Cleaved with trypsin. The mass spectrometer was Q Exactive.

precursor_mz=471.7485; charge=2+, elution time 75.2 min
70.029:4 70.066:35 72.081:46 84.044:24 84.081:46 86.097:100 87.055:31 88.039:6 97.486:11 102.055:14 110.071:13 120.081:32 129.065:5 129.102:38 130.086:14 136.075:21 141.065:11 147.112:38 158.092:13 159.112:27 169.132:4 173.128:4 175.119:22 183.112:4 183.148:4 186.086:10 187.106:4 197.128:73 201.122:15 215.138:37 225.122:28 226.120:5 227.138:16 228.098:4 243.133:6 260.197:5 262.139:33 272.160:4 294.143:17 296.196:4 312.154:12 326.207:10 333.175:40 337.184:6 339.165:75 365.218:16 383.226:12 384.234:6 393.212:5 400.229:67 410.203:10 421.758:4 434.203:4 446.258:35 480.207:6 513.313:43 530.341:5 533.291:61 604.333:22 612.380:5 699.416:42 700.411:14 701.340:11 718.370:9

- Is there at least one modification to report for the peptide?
  Yes. On the peptide: cyclisation to pyroglutamate on the N-terminus.

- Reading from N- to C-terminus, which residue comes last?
  K, lysine.

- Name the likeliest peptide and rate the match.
  1. (pyro)-QLNASLADK: 0.99

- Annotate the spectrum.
  147.11 → y(1) +K
262.14 → y(2) +D
333.18 → y(3) +A
446.26 → y(4) +L
533.29 → y(5) +S
604.33 → y(6) +A
718.37 → y(7) +N
225.12 → b(2) +(pyro)-QL
339.17 → b(3) +N
410.20 → b(4) +A
129.10 → y(1)-18
130.09 → y(1)-17
701.34 → y(7)-17
480.21 → b(5)-17
84.04 → a(1)
197.13 → a(2)
158.09 → internal NA-28
173.13 → internal SL-28
183.11 → internal SL-18
186.09 → internal NA
201.12 → internal SL
272.16 → internal ASL
84.08 → K-17 immonium
86.10 → L/I immonium
87.06 → N immonium
88.04 → D immonium

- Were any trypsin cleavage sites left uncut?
  There are none.

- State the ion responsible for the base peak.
  What appears at m/z 86.097 is L/I immonium, namely the immonium ion of leucine or isoleucine.

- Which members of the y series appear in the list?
  y1, y2, y3, y4, y5, y6 and y7.

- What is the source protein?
  Elongation factor 1-beta (EFB1, P32471), residues 14 to 22.